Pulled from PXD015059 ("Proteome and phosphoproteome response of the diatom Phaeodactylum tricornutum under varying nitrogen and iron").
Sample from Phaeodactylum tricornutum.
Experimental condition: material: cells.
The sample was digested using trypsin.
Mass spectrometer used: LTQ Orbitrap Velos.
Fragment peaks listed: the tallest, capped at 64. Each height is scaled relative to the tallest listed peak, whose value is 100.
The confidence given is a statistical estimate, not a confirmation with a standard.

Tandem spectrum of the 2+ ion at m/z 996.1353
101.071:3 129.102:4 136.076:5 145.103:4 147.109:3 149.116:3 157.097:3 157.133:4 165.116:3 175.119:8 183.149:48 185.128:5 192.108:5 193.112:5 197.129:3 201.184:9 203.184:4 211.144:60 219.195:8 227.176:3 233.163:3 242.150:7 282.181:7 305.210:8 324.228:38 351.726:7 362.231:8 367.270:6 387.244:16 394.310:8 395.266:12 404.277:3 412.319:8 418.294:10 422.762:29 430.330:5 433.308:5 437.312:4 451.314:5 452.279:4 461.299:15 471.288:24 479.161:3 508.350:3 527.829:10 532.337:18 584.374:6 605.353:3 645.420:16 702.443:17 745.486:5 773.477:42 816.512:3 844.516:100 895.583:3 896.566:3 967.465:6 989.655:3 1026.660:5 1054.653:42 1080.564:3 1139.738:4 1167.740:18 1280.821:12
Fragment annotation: b1 (362.231); b2 (461.299); b3 (532.337); b4 (645.420); b5 (702.443); b6 (773.477); b7 (844.516); b9 (1054.653); b10 (1167.740); b11 (1280.821); a2 (433.308); a6 (745.486); a9 (1026.660); a10 (1139.738); internal-ALG (242.150); internal-APL (282.181); internal-PLL (324.228); internal-APLL (395.266); internal-PLLL (437.312); internal-PLLAL (508.350); tag ion (305.210)
Proposed sequence: (itraq8)-GVALGAAPLLLPLLALGAG
Confidence: almost certain
Other candidates: nothing close
Formula: C87[13C]7H163N22[15N]O23
Error: +3.2 ppm
Backbone bonds with an ion: 10 of 18
Source protein: Uncharacterized protein (PTTT1_LOCUS9473, A0A8J9SXT2)
Protein's organism: Phaeodactylum tricornutum
Observed mass: 1990.256 Da
Peptide ends: one end was not made by the enzyme
Residues the ladder does not order: P8-L9, P12-G19